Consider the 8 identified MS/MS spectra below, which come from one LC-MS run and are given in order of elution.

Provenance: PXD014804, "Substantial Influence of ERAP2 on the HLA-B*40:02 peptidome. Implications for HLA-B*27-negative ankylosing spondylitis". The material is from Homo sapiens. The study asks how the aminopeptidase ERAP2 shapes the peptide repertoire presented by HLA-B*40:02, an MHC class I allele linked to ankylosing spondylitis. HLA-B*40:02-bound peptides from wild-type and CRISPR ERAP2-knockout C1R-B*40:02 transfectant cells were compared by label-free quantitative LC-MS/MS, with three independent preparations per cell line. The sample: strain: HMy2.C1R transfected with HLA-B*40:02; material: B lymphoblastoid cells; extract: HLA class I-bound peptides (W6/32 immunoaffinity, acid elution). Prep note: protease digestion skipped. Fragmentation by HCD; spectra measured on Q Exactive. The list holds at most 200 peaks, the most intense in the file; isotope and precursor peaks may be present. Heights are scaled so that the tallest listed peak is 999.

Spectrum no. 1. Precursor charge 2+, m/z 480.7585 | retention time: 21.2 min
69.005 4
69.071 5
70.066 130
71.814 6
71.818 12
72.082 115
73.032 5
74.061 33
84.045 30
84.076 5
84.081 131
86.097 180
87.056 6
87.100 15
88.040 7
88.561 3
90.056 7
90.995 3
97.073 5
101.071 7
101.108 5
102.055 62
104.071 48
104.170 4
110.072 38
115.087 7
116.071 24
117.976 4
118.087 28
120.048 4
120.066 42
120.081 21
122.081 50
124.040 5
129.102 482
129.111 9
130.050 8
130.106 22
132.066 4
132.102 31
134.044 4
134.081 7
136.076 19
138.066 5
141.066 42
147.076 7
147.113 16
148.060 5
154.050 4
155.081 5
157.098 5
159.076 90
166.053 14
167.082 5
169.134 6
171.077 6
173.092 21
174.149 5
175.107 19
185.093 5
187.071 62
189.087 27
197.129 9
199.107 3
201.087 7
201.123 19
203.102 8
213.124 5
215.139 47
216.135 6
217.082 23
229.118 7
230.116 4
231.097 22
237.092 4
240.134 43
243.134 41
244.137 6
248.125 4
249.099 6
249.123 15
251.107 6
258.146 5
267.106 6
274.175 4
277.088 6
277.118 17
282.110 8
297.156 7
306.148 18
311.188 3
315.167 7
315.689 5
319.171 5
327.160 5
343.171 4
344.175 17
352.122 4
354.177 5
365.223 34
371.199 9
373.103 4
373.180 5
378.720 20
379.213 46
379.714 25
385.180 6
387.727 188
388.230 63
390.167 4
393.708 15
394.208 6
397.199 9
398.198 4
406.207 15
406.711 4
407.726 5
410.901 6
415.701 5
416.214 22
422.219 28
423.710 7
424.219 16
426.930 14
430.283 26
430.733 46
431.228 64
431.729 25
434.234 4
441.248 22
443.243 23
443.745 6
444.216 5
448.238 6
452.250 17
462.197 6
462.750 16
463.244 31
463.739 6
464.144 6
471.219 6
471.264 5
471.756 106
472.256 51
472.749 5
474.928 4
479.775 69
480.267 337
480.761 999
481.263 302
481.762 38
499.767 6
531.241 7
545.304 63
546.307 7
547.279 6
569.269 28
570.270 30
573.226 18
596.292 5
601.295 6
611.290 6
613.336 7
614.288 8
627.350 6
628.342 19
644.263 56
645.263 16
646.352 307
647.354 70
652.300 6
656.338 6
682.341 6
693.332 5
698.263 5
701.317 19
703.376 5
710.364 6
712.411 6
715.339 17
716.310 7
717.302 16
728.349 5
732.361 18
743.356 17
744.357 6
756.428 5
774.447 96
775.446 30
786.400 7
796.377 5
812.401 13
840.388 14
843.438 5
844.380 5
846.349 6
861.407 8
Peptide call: GEKTDRVGV
Match probability: 99%
PTMs: none; Precursor mass error: -1.2 ppm; Cleavages seen: 8 of 8; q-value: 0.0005; Precursor neutral mass: 959.502 Da
Assignments:
ion	m/z
Imm-V	72.082
Imm-T	74.061
Imm-E-H2O	84.045
Imm-K-NH3	84.081
Imm-D	88.040
Imm-K	101.108
Imm-E	102.055
y1	118.087
y2-H2O	157.098
a2	159.076
y2	175.107
b2	187.071
y3	274.175
b3-H2O	297.156
b3	315.167
b6^2	344.175
y7-H2O^2	378.720
y7-NH3^2	379.213
y7-NH3^2+i	379.714
y7^2	387.727
y7^2+i	388.230
b7^2	393.708
b7^2+i	394.208
b4	416.214
b8^2	422.219
y8-H2O^2	443.243
y8-H2O^2+i	443.745
y8^2	452.250
prec-H2O^2	471.756
prec-H2O^2+i	472.256
prec^2	480.761
prec^2+i	481.263
prec^2+2i	481.762
b5	531.241
y5	545.304
y5+i	546.307
y6-H2O	628.342
y6	646.352
y6+i	647.354
y7	774.447
y7+i	775.446
b8	843.438

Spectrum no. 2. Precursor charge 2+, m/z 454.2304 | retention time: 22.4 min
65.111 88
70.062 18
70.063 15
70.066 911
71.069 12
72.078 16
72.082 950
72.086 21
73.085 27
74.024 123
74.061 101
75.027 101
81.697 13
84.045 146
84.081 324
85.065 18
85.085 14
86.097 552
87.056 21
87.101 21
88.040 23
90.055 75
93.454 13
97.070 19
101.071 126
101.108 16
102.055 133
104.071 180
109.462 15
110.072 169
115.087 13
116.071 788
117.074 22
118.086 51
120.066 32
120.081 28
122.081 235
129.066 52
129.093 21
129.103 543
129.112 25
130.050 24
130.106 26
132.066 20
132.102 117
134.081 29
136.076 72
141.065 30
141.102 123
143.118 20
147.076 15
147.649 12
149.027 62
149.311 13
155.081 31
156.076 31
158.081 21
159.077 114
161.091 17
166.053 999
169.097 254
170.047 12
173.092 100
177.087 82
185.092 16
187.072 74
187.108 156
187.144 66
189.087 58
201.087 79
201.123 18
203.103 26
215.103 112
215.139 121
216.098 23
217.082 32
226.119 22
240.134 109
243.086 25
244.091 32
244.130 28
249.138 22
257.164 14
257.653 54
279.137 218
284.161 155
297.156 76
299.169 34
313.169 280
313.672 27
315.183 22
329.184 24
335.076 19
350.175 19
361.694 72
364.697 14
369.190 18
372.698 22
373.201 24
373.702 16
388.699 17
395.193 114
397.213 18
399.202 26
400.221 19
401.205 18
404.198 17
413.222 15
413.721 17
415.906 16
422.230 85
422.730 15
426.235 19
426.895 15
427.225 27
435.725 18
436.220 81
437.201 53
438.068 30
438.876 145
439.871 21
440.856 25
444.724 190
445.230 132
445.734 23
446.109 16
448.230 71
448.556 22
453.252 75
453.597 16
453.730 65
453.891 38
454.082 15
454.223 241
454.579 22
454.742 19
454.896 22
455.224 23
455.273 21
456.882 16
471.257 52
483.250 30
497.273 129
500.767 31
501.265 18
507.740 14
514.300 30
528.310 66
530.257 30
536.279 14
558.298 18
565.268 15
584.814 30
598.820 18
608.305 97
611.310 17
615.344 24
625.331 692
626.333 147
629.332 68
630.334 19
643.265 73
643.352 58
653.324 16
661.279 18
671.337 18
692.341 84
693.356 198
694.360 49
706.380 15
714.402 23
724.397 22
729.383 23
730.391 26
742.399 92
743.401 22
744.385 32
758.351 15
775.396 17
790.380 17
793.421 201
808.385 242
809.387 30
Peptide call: VDKQSALM[Oxidation]
Match probability: 95%
PTMs: oxidation on M8; Precursor mass error: -2.0 ppm; Cleavages seen: 7 of 7; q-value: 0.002; Precursor neutral mass: 906.446 Da
Assignments:
ion	m/z
Imm-V	72.082
Imm-V+i	73.085
Imm-Q-NH3	84.045
Imm-K-NH3	84.081
Imm-K-NH3+i	85.085
Imm-L/I	86.097
Imm-L/I+i	87.101
Imm-D	88.040
Imm-Q	101.071
Imm-K	101.108
y1-CH4SO	102.055
y1	166.053
a2	187.108
b2	215.103
y2-CH4SO	215.139
y2	279.137
y3	350.175
QSAL internal	400.221
prec-CH4SO^2	422.230
prec-CH4SO^2+i	422.730
y4	437.201
b4	471.257
y5-CH4SO	501.265
b5	558.298
y5	565.268
b6-H2O	611.310
b6	629.332
b6+i	630.334
y6	693.356
y6+i	694.360
b7-H2O	724.397
b7	742.399
b7+i	743.401
y7-CH4SO	744.385
y7-H2O	790.380
y7	808.385
y7+i	809.387

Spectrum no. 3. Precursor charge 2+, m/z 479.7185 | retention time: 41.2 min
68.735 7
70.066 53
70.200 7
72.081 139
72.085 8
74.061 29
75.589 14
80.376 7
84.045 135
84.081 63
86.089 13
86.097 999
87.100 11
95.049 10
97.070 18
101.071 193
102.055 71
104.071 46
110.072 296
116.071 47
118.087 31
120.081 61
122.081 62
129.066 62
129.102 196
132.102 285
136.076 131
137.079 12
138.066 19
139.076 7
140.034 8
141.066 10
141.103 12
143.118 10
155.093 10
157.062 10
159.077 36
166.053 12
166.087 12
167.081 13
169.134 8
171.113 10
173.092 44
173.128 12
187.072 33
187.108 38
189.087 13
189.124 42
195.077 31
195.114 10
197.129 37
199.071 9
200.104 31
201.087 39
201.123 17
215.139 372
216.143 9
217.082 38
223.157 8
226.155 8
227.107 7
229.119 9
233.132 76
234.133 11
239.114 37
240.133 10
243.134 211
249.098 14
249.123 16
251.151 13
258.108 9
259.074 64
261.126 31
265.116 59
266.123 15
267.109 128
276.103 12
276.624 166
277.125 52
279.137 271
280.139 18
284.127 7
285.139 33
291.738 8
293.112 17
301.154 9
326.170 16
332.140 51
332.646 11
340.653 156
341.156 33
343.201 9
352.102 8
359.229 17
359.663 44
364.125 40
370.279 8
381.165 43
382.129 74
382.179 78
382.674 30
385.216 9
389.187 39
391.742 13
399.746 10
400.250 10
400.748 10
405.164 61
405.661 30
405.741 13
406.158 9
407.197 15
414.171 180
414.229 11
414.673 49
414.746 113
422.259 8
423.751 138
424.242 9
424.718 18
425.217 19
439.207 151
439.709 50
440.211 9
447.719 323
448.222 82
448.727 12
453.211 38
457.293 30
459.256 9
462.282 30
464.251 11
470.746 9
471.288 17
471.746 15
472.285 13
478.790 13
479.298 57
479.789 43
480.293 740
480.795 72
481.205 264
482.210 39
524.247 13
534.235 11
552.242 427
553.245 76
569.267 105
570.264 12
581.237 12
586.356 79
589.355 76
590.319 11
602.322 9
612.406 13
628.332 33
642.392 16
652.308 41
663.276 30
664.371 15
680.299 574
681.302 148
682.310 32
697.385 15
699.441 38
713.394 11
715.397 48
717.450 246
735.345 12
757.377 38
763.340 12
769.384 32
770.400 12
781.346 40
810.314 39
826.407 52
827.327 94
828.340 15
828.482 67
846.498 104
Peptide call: HEDVAQM[Oxidation]L
Match probability: 99%
PTMs: oxidation on M7; Precursor mass error: -0.1 ppm; Cleavages seen: 4 of 7; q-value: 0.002; Precursor neutral mass: 957.422 Da
Assignments:
ion	m/z
Imm-V	72.081
Imm-E-H2O	84.045
Imm-L/I	86.097
Imm-L/I+i	87.100
Imm-Q	101.071
Imm-E	102.055
Imm-H	110.072
y1	132.102
VA-CO internal	143.118
VA internal	171.113
AQ internal	200.104
y2-CH4SO	215.139
y2-CH4SO+i	216.143
a2	239.114
b2-H2O	249.098
y2-H2O	261.126
b2	267.109
QM[Oxidation] internal	276.103
b5^2	276.624
b5^2+i	277.125
y2	279.137
y2+i	280.139
b6-NH3^2	332.140
b6^2	340.653
b6^2+i	341.156
b3-H2O	364.125
y3-H2O	389.187
b7-H2O^2	405.164
y3	407.197
b7^2	414.171
b7^2+i	414.673
prec-CH4SO^2	447.719
prec-CH4SO^2+i	448.222
prec-CH4SO^2+2i	448.727
a5	524.247
b5-H2O	534.235
b5	552.242
b5+i	553.245
y6-CH4SO	628.332
a6	652.308
b6-NH3	663.276
b6	680.299
b6+i	681.302
b6+2i	682.310
y7-CH4SO	757.377
b7-CH4SO	763.340
b7-NH3	810.314
Another precursor seems to contribute: LEKKLSEL/2 at m/z 480.29, with b2 243.134, y5 589.355, b5 612.406, b6 699.441, y6 717.450, b7 828.482, y7 846.498

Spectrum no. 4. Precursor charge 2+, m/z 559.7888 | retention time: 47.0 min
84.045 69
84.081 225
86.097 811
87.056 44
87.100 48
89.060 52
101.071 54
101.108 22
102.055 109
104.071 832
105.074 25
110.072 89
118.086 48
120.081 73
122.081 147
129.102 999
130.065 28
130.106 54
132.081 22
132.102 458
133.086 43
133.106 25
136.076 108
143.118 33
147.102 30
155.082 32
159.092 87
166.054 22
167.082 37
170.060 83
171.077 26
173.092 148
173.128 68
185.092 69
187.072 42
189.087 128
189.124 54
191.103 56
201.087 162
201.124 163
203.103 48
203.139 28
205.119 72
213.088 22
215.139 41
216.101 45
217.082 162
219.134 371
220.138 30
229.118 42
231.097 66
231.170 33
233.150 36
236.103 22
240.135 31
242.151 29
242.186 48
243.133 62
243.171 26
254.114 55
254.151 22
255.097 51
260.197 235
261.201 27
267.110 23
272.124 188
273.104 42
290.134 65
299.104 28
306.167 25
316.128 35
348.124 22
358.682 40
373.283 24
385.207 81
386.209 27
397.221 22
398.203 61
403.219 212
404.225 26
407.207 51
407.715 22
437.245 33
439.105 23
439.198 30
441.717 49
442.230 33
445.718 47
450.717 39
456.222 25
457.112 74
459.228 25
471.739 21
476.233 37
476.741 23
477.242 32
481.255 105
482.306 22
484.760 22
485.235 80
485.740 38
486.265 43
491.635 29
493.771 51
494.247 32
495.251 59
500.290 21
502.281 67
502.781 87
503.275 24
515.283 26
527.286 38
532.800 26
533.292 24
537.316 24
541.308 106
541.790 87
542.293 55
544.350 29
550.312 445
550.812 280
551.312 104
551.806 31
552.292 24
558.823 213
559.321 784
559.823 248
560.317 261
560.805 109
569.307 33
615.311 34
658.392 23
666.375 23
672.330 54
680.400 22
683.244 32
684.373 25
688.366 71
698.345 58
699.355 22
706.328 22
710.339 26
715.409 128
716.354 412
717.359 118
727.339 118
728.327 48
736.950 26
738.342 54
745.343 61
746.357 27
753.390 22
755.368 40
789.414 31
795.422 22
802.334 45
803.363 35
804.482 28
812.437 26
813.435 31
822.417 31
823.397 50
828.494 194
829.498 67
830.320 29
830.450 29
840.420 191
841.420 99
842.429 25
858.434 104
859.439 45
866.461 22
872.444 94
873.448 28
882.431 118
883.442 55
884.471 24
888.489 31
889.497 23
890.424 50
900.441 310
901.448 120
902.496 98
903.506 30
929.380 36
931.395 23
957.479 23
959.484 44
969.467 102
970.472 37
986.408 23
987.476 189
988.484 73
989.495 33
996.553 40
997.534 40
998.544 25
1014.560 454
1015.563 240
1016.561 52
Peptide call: SELRETPSSL
Match probability: 99%
PTMs: none; Precursor mass error: +1.4 ppm; Cleavages seen: 8 of 9; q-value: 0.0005; Precursor neutral mass: 1117.563 Da
Assignments:
ion	m/z
Imm-E-H2O	84.045
Imm-L/I	86.097
Imm-L/I+i	87.100
Imm-E	102.055
y1	132.102
y1+i	133.106
a2	189.087
y2-H2O	201.124
b2	217.082
y2	219.134
y2+i	220.138
PSS-H2O internal	254.114
PSS internal	272.124
y3	306.167
b6^2	358.682
y4-H2O	385.207
y4-H2O+i	386.209
b7-H2O^2	398.203
y4	403.219
y4+i	404.225
b7^2	407.207
b8-H2O^2	441.717
b9-H2O^2	485.235
b9-H2O^2+i	485.740
b4	486.265
b5	615.311
a6	688.366
b6-H2O	698.345
b6-H2O+i	699.355
b6	716.354
b6+i	717.359
y7	789.414
a8	872.444
a8+i	873.448
b8-H2O	882.431
b8-H2O+i	883.442
b8	900.441
b8+i	901.448
y8	902.496
y8+i	903.506
a9	959.484
b9-H2O	969.467
b9-H2O+i	970.472
b9	987.476
b9+i	988.484
b9+2i	989.495

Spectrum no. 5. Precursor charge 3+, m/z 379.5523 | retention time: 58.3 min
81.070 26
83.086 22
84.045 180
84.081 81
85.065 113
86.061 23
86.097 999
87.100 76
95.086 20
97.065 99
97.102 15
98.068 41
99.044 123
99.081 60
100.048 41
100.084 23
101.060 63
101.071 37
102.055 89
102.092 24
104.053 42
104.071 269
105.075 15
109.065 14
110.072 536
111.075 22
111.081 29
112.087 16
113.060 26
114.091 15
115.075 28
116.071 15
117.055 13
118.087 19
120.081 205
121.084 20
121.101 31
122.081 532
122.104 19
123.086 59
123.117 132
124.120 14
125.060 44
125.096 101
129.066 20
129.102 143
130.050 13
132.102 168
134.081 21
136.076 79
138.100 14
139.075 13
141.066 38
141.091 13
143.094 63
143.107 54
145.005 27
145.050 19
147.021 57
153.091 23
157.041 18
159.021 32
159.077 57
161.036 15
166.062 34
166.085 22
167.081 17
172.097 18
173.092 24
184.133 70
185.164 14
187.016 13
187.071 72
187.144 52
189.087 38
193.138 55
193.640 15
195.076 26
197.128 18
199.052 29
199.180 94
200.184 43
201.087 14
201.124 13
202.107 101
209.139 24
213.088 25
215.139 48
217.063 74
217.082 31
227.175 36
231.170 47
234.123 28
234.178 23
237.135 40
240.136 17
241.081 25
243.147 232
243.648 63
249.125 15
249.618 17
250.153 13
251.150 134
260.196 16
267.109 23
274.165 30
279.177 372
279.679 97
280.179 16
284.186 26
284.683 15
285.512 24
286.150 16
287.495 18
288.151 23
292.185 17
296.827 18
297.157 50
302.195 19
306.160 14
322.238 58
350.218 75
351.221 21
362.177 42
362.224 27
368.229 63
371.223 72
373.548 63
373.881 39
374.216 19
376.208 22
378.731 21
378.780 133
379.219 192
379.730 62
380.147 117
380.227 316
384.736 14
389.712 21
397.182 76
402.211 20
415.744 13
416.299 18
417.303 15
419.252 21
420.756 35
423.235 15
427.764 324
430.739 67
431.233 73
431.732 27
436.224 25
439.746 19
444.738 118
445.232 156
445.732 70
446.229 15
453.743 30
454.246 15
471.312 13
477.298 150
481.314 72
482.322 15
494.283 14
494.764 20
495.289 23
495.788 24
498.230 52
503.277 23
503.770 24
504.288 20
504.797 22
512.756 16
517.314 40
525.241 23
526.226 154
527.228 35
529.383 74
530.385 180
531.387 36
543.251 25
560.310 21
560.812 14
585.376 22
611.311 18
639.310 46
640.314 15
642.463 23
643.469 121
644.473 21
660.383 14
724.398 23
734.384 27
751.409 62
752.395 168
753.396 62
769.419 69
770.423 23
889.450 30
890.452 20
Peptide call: QEREIIHVL
Match probability: 99%
PTMs: none; Precursor mass error: +0.1 ppm; Cleavages seen: 7 of 8; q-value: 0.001; Precursor neutral mass: 1135.635 Da
Assignments:
ion	m/z
Imm-E-H2O	84.045
Imm-L/I	86.097
Imm-L/I+i	87.100
a1	101.071
Imm-E	102.055
Imm-H	110.072
Imm-H+i	111.075
Imm-R-NH3	112.087
y1-H2O	114.091
y1	132.102
y2	231.170
b2-NH3	241.081
y3-H2O	350.218
y3-H2O+i	351.221
y6^2	362.224
y3	368.229
prec-H2O^3	373.548
prec-H2O^3+i	373.881
prec-H2O^3+2i	374.216
b6-H2O^2	376.208
b3-NH3	397.182
b7-H2O^2	444.738
b7-NH3^2	445.232
b7-NH3^2+i	445.732
b7^2	453.743
b7^2+i	454.246
y4	481.314
y4+i	482.322
b8-NH3^2	494.764
y8-H2O^2	495.788
b8^2	503.277
y8^2	504.797
b4-H2O	525.241
b4-NH3	526.226
b4-NH3+i	527.228
b4	543.251
b5-NH3	639.310
b5-NH3+i	640.314
b6-H2O	751.409
b6-NH3	752.395
b6-NH3+i	753.396
b6	769.419
b6+i	770.423
b7-NH3	889.450
b7-NH3+i	890.452

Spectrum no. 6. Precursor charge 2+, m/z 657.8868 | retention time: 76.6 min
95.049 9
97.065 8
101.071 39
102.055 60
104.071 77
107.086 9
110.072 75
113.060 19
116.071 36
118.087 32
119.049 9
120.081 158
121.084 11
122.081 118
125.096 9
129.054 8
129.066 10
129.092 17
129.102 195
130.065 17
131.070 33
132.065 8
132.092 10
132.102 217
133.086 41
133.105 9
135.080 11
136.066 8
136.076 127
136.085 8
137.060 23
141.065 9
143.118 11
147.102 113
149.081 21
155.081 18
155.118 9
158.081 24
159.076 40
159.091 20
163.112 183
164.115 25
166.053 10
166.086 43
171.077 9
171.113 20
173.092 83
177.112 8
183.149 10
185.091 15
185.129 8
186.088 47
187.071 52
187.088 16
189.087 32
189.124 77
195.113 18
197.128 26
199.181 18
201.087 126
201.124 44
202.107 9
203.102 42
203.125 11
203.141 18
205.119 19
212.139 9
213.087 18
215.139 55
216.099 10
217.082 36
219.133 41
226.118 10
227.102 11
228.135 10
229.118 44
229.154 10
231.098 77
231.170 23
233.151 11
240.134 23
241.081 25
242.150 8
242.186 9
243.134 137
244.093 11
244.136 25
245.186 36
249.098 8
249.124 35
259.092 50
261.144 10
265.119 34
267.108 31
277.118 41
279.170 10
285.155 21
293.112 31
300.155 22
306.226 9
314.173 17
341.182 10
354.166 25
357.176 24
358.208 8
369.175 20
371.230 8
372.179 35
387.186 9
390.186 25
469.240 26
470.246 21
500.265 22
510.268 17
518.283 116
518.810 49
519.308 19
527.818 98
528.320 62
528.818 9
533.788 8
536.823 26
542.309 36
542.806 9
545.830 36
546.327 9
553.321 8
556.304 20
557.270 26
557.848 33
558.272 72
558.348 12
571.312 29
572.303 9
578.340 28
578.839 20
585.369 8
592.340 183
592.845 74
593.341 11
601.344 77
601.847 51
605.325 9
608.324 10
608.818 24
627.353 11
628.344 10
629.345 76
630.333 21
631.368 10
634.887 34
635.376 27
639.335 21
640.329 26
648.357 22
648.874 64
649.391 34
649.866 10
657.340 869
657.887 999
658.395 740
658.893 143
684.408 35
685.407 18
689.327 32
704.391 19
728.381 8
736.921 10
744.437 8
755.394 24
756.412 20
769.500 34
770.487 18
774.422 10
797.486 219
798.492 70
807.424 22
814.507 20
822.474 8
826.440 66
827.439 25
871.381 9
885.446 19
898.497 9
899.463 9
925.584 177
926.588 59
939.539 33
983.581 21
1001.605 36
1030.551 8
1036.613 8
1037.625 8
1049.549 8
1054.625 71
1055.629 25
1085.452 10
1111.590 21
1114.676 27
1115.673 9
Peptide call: AEITRLIKEEL
Match probability: 99%
PTMs: none; Precursor mass error: +2.7 ppm; Cleavages seen: 8 of 10; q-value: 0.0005; Precursor neutral mass: 1313.759 Da
Assignments:
ion	m/z
Imm-E	102.055
y1	132.102
y1+i	133.105
a2	173.092
b2	201.087
y2-H2O	243.134
y2-H2O+i	244.136
y2	261.144
b3	314.173
KEE-H2O internal	369.175
IKE internal	371.230
y3-H2O	372.179
KEE internal	387.186
y3	390.186
y4-H2O	500.265
y4	518.283
b9-H2O^2	518.810
b9-H2O^2+i	519.308
b9^2	527.818
b9^2+i	528.320
b9^2+2i	528.818
y9^2	557.848
y9^2+i	558.348
b5	571.312
b10^2	592.340
b10^2+i	592.845
b10^2+2i	593.341
y5	631.368
prec-H2O^2	648.874
prec^2	657.887
b6	684.408
b6+i	685.407
y6	744.437
b7	797.486
b7+i	798.492
b8	925.584
b8+i	926.588
y8-H2O	983.581
y8	1001.605
b9-H2O	1036.613
b9-H2O+i	1037.625
b9	1054.625
b9+i	1055.629
y9	1114.676
y9+i	1115.673

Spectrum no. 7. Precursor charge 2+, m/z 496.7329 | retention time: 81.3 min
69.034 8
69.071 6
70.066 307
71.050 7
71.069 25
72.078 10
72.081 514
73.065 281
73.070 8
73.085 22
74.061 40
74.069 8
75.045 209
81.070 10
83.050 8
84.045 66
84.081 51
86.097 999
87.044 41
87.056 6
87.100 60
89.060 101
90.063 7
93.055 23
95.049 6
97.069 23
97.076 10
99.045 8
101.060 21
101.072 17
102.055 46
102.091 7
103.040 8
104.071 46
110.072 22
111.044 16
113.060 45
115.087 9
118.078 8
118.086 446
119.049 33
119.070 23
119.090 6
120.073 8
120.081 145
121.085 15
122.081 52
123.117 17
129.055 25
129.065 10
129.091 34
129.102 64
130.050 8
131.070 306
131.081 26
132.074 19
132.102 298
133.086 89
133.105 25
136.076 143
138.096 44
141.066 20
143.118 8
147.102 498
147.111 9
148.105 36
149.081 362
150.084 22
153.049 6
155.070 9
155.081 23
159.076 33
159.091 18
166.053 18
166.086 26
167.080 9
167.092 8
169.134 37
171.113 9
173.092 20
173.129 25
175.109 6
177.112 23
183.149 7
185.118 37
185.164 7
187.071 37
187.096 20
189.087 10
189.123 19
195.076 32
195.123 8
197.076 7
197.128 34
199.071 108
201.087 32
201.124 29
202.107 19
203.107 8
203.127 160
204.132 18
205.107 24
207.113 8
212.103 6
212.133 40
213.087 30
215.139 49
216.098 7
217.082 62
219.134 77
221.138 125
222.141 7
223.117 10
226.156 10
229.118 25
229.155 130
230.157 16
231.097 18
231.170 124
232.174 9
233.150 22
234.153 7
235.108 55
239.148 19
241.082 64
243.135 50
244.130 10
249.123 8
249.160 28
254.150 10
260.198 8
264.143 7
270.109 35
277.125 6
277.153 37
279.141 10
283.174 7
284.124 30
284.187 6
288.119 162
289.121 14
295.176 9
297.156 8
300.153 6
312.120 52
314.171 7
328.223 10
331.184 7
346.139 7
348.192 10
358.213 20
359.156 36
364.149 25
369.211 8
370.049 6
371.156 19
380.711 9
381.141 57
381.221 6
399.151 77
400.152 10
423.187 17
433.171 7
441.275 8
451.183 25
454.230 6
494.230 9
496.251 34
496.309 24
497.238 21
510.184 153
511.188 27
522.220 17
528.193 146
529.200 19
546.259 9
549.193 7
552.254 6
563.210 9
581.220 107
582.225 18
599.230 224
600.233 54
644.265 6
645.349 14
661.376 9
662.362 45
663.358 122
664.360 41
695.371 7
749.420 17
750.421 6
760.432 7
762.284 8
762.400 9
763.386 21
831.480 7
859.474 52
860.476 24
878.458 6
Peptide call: [Gln->pyro-Glu]-QEASEAYLV
Match probability: 99%
PTMs: cyclisation to pyroglutamate on the N-terminus; Precursor mass error: +1.4 ppm; Cleavages seen: 7 of 8; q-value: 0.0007; Precursor neutral mass: 991.451 Da
Assignments:
ion	m/z
Imm-V	72.081
Imm-V+i	73.085
a1	84.045
Imm-L/I	86.097
Imm-L/I+i	87.100
Imm-Q	101.072
Imm-E	102.055
y1	118.086
y1+i	119.090
Imm-Y	136.076
a2	213.087
y2	231.170
y2+i	232.174
b2	241.082
EAS-H2O internal	270.109
a3	284.124
EAS internal	288.119
EAS internal+i	289.121
b3	312.120
EAY-H2O internal	346.139
AYL internal	348.192
ASEA internal	359.156
EAY internal	364.149
a4	371.156
b4-H2O	381.141
b4	399.151
b4+i	400.152
SEAY internal	451.183
b5-H2O	510.184
b5-H2O+i	511.188
b5	528.193
b5+i	529.200
b6-H2O	581.220
b6-H2O+i	582.225
b6	599.230
b6+i	600.233

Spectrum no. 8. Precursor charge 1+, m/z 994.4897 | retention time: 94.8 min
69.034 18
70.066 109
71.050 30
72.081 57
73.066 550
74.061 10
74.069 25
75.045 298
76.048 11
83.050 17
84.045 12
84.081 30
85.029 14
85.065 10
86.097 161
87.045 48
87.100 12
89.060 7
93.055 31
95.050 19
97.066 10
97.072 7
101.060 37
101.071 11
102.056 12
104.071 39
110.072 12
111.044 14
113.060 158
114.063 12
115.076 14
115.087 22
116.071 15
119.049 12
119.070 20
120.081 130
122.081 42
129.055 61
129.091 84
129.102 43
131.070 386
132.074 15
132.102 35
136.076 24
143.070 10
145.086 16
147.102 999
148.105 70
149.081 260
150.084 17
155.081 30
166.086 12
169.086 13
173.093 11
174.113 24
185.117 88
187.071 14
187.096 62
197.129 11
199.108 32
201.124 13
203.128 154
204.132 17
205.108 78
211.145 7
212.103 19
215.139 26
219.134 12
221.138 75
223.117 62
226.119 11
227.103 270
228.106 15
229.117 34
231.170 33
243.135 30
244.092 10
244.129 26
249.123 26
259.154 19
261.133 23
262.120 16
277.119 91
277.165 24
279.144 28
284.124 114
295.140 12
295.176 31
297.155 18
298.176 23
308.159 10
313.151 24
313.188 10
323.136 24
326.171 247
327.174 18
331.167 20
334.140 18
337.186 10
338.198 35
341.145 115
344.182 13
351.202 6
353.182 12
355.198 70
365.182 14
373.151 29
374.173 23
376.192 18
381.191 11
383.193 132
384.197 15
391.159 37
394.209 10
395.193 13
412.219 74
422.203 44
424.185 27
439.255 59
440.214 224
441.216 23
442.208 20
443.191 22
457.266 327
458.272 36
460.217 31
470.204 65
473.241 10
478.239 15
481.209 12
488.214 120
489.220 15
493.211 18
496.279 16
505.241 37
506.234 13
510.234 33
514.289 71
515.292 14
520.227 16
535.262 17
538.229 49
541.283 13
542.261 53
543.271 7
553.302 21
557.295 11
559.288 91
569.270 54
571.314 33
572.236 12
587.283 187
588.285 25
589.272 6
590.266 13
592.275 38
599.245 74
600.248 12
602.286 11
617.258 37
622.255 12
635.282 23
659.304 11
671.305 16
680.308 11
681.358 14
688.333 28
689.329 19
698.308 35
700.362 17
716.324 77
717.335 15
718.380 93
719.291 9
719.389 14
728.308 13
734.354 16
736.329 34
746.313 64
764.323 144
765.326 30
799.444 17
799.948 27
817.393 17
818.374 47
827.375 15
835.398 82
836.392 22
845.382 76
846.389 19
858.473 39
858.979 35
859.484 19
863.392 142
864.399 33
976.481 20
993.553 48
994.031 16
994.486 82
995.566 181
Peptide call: FEFGGPEVL
Match probability: 99%
PTMs: none; Precursor mass error: +1.7 ppm; Cleavages seen: 7 of 8; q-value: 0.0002; Precursor neutral mass: 993.482 Da
Assignments:
ion	m/z
Imm-P	70.066
Imm-V	72.081
Imm-E-H2O	84.045
Imm-L/I	86.097
Imm-L/I+i	87.100
Imm-E	102.056
Imm-F	120.081
y1	132.102
GGP internal	212.103
y2	231.170
a2	249.123
FGG internal	262.120
b2	277.119
GPE internal	284.124
PEV-H2O internal	308.159
PEV internal	326.171
PEV internal+i	327.174
EFG internal	334.140
GGPE internal	341.145
GPEV internal	383.193
GPEV internal+i	384.197
EFGG internal	391.159
b3	424.185
y4-H2O	439.255
y4	457.266
y4+i	458.272
b4	481.209
y5-H2O	496.279
a5	510.234
y5	514.289
y5+i	515.292
b5	538.229
y6-H2O	553.302
y6	571.314
b6	635.282
y7-H2O	700.362
y7	718.380
y7+i	719.389
a7	736.329
b7-H2O	746.313
b7	764.323
b7+i	765.326
a8	835.398
b8-H2O	845.382
b8-H2O+i	846.389
b8	863.392
b8+i	864.399
prec-H2O	976.481
prec	994.486